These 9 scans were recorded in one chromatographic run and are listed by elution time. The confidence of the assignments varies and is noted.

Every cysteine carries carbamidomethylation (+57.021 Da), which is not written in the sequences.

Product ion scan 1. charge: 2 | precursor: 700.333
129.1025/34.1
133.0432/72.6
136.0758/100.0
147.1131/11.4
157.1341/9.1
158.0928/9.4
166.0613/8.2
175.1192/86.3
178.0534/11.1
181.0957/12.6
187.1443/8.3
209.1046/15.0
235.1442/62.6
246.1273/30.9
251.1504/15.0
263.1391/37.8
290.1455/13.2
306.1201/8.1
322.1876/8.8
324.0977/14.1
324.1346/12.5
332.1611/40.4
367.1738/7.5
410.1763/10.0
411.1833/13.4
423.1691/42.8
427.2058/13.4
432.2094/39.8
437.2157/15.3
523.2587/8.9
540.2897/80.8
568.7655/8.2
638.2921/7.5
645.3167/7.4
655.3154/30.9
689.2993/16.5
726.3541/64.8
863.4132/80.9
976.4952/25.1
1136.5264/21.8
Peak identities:
133.0432 → imm(C(cam))
136.0758 → imm(Y)
158.0928 → y1-NH3
175.1192 → y1
209.1046 → internal HA
235.1442 → a2
251.1504 → internal IH
263.1391 → b2
290.1455 → y2
322.1876 → internal IHA
410.1763 → y3-NH3
411.1833 → internal CIH
423.1691 → b3
427.2058 → y3
432.2094 → y7^2
437.2157 → internal IHAD
523.2587 → y4-NH3
540.2897 → y4
568.7655 → y9^2
638.2921 → y5-NH3
655.3154 → y5
726.3541 → y6
863.4132 → y7
976.4952 → y8
1136.5264 → y9
Match: VYCIHADIHDR isolated at M+1 [0.99]
Molecular formula: C60H91N19O18S; Matched intensity: 79%; Observed mass: 1398.651 Da (M+1 peak); Stretches of unproven order: V1-Y2

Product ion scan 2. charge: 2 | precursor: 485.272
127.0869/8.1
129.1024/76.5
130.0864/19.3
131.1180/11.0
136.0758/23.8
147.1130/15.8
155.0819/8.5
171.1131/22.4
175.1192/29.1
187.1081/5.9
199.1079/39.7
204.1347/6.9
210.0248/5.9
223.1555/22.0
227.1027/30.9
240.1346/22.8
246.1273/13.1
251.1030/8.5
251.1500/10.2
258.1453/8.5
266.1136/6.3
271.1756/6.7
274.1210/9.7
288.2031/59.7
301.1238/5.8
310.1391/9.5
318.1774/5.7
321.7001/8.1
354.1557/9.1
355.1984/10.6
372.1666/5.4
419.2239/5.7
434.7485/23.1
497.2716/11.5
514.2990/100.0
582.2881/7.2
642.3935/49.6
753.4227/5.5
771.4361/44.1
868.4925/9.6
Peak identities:
171.1131 → a2
175.1192 → y1
199.1079 → b2
227.1027 → internal PE
240.1346 → internal EK-H2O
258.1453 → internal EK
271.1756 → y2-NH3
288.2031 → y2
310.1391 → b3-H2O
321.7001 → y5^2
355.1984 → internal PEK
434.7485 → y7^2
497.2716 → y4-NH3
514.2990 → y4
642.3935 → y5
753.4227 → y6-H2O
771.4361 → y6
868.4925 → y7
Match: TPEKPELR [0.99]
Molecular formula: C42H72N12O14; Matched intensity: 63%; Observed mass: 968.529 Da; Stretches of unproven order: P5-E6

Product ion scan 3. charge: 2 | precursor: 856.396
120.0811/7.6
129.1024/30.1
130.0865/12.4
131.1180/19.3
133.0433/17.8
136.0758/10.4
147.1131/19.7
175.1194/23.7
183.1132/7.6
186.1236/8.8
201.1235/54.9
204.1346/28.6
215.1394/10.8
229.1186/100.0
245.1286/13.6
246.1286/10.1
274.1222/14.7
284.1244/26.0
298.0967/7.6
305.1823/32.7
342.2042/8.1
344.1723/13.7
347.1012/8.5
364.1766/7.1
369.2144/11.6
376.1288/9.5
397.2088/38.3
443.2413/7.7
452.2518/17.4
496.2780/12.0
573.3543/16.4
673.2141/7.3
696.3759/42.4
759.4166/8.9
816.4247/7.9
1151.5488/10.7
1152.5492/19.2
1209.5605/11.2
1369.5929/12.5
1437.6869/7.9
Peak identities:
120.0811 → imm(F)
129.1024 → y1-H2O
130.0865 → y1-NH3
133.0433 → imm(C(cam))
147.1131 → y1
186.1236 → y2-H2O
201.1235 → a2
204.1346 → y2
229.1186 → b2
245.1286 → internal PF
246.1286 → internal IC-CO
274.1222 → internal IC
298.0967 → internal CH
305.1823 → y3
342.2042 → b3
376.1288 → internal CSQ
452.2518 → y4
696.3759 → y6
Match: VEICSQCHPFFTGK isolated at M+2 [0.99]
Molecular formula: C75H112N20O22S2; Matched intensity: 59%; Observed mass: 1710.777 Da (M+2 peak); Stretches of unproven order: V1-E2, C4-H8, P9-F10

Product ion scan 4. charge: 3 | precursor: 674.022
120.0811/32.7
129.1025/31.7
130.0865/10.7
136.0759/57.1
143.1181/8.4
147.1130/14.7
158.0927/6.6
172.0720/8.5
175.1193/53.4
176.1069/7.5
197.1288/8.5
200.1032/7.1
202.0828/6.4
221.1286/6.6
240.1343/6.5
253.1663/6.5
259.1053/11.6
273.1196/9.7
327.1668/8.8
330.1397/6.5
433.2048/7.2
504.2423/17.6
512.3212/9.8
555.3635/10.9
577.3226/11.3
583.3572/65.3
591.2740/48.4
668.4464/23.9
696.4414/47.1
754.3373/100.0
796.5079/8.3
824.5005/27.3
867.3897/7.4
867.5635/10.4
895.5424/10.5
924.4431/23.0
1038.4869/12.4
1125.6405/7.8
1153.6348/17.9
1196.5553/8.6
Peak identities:
136.0759 → imm(Y)
158.0927 → y1-NH3
172.0720 → internal NG
175.1193 → y1
200.1032 → internal QA
202.0828 → internal SN
253.1663 → b2-NH3
259.1053 → internal SNG
273.1196 → y2-NH3
330.1397 → internal ASNG
433.2048 → y3
504.2423 → y4
512.3212 → b4
555.3635 → a5
577.3226 → b11^2
583.3572 → b5
591.2740 → y5
668.4464 → a6
696.4414 → b6
754.3373 → y6
796.5079 → a7
824.5005 → b7
895.5424 → b8
924.4431 → y8
1038.4869 → y9
1125.6405 → a11
1153.6348 → b11
1196.5553 → y11
Match: LRELAIQASNGIYSAE[+14.0157]DR [0.85]
Molecular formula: C86H142N26O30; Matched intensity: 80%; Observed mass: 2019.044 Da; Stretches of unproven order: L1-L4, E16-D17

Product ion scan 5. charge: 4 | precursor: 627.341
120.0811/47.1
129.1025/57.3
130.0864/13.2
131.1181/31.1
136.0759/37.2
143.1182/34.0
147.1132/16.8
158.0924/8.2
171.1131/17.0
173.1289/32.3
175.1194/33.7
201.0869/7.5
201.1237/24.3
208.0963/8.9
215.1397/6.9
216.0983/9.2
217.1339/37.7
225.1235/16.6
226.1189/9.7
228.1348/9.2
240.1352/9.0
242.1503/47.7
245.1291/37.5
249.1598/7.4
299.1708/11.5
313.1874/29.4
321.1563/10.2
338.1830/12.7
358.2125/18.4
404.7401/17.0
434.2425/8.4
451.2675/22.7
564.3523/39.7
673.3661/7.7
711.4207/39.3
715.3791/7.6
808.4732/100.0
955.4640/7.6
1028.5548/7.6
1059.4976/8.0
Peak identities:
120.0811 → imm(F)
136.0759 → imm(Y)
143.1182 → internal AV-CO
158.0924 → y1-NH3
171.1131 → internal AV
175.1194 → y1
201.0869 → internal AE
216.0983 → internal QS
217.1339 → internal PF-CO
225.1235 → b2-NH3
228.1348 → internal VQ
242.1503 → b2
245.1291 → internal PF
299.1708 → internal QAV
313.1874 → b3
321.1563 → y2-NH3
338.1830 → y2
358.2125 → internal PFI
404.7401 → y6^2
434.2425 → y3-NH3
451.2675 → y3
564.3523 → y4
711.4207 → y5
808.4732 → y6
Match: LQAVQSAKEEKAEDAVPFILYR isolated at M+1 [0.90]
Molecular formula: C113H181N29O35; Matched intensity: 72%; Observed mass: 2505.335 Da (M+1 peak); Stretches of unproven order: L1-Q2, V4-V16

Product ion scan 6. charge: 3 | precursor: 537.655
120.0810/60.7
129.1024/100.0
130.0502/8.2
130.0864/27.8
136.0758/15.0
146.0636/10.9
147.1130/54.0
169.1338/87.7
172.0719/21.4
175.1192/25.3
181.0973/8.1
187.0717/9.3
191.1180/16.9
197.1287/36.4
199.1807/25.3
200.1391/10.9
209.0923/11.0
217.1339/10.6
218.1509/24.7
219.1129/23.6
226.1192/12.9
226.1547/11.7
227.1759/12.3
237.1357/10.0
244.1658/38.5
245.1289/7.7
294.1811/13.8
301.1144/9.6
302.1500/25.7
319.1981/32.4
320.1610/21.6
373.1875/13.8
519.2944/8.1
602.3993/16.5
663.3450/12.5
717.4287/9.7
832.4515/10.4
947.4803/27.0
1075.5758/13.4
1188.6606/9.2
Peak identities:
169.1338 → a2
175.1192 → y1
197.1287 → b2
602.3993 → y5
717.4287 → y6
832.4515 → y7
947.4803 → y8
1075.5758 → y9
1188.6606 → y10
Match: [+26.0157]-AVIILKDDDSLVKR [0.65]
Observed mass: 1609.943 Da

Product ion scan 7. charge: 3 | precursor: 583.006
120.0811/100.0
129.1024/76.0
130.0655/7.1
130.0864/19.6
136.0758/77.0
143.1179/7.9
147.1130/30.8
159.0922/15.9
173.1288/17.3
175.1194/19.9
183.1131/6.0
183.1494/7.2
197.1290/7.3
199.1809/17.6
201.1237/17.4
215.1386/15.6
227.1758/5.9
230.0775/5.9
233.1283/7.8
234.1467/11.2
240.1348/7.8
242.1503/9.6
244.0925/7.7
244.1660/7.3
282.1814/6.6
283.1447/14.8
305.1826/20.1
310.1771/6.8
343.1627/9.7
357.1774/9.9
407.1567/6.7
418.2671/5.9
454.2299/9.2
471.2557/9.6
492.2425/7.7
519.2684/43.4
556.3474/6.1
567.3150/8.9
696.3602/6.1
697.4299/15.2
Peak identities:
129.1024 → y1-H2O
130.0864 → y1-NH3
136.0758 → imm(Y)
147.1130 → y1
199.1809 → a2
201.1237 → y4-NH3^2
227.1758 → b2
234.1467 → y2
305.1826 → y3
343.1627 → internal DNL
357.1774 → internal IQN[+0.9840]
407.1567 → internal QN[+0.9840]Y
418.2671 → y4
471.2557 → internal IKDN
567.3150 → b5-NH3
696.3602 → y6
697.4299 → b6
Match: IIKDNLIIQN[+0.9840]YIASK [0.95]
Molecular formula: C80H135N19O24; Matched intensity: 50%; Observed mass: 1745.996 Da; Stretches of unproven order: K3-L6, I7-Q9, N10-Y11

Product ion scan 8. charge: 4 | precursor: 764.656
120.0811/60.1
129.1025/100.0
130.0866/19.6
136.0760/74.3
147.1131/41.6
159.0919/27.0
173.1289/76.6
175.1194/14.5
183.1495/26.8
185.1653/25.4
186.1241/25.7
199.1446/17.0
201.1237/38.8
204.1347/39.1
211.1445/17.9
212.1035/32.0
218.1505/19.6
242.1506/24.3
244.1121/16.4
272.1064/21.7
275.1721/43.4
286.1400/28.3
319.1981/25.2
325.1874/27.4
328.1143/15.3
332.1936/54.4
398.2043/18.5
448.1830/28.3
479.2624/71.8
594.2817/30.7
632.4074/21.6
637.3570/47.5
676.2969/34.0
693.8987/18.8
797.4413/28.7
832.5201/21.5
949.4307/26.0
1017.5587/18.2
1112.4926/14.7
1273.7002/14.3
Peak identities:
129.1025 → y1-H2O
130.0866 → y1-NH3
147.1131 → y1
173.1289 → a2
201.1237 → b2
218.1505 → y2
319.1981 → y3
325.1874 → internal PIN
632.4074 → y6
637.3570 → y12^2
693.8987 → y13^2
832.5201 → y8
1273.7002 → y12
Match: TVDGKNDVKEEEPINLPNTESISLITAK isolated at M+1 [0.85]
Molecular formula: C131H220N34O49; Matched intensity: 36%; Observed mass: 3054.595 Da (M+1 peak); Stretches of unproven order: T1-V2, D3-N15, P17-E20, S21-I22, S23-I25

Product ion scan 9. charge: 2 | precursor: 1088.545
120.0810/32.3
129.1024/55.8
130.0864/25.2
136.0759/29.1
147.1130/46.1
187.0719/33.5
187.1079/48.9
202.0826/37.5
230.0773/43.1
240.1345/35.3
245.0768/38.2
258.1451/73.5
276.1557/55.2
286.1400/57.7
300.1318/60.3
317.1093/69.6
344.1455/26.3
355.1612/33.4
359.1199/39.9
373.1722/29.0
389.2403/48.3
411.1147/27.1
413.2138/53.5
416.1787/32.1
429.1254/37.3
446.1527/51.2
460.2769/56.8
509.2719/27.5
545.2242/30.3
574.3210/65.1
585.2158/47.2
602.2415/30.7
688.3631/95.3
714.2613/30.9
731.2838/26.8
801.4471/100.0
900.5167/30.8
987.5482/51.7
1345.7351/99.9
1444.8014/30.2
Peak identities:
129.1024 → y1-H2O
130.0864 → y1-NH3
147.1130 → y1
187.0719 → b2
187.1079 → internal VS
202.0826 → internal SN
230.0773 → internal ND
245.0768 → internal DE
258.1451 → a3
276.1557 → y2
286.1400 → b3
300.1318 → internal NNA
317.1093 → internal SND
344.1455 → internal DEV
355.1612 → b4-H2O
359.1199 → internal NDE
373.1722 → b4
389.2403 → y3
413.2138 → internal LNNA
416.1787 → internal DVSN
446.1527 → internal SNDE
460.2769 → y4
574.3210 → y5
585.2158 → b6-NH3
602.2415 → b6
688.3631 → y6
714.2613 → b7-NH3
731.2838 → b7
801.4471 → y7
900.5167 → y8
987.5482 → y9
1345.7351 → y13
1444.8014 → y14
Match: ADVSNDEVGSITSVLNNAIEK isolated at M+1 [0.99]
Molecular formula: C90H151N25O37; Matched intensity: 88%; Observed mass: 2175.075 Da (M+1 peak); Stretches of unproven order: A1-D2, N5-D6, G9-T12

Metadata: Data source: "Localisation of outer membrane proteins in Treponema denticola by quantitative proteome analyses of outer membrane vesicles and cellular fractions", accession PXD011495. Derived from Treponema denticola ATCC 35405. Recorded for this sample: strain: ATCC 35405. Proteins were subjected to digestion with trypsin. Fragmentation by HCD; spectra measured on Q Exactive.